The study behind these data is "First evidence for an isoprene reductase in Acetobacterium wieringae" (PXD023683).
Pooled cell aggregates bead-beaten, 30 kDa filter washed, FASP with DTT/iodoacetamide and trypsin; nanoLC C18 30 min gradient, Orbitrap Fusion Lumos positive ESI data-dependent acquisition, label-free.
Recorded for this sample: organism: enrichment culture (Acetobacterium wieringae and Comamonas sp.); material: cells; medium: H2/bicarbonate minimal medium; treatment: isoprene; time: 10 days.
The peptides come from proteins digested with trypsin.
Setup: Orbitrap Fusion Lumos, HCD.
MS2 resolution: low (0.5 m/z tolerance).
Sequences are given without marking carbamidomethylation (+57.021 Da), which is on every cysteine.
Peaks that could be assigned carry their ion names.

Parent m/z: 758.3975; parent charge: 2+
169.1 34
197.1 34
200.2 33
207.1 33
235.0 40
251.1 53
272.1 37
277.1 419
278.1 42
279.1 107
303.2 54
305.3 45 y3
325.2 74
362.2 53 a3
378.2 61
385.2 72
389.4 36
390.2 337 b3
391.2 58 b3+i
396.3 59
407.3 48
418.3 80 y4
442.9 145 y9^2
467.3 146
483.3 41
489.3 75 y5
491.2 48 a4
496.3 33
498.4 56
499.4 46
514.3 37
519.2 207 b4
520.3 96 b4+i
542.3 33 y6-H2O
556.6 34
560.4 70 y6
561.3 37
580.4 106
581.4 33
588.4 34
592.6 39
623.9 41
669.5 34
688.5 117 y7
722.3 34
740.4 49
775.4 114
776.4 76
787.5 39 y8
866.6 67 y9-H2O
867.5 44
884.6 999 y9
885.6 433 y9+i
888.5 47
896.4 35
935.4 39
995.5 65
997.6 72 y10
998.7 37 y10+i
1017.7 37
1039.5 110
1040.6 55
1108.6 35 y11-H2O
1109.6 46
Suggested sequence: (pyro)-QMFEIPVQAAIGTK, probability 0.99
Elemental formula: C69H110N16O20S; Calculated monoisotopic mass: 1514.7803 Da; Mass error: +0.1 ppm; Precursor neutral mass: 1514.780 Da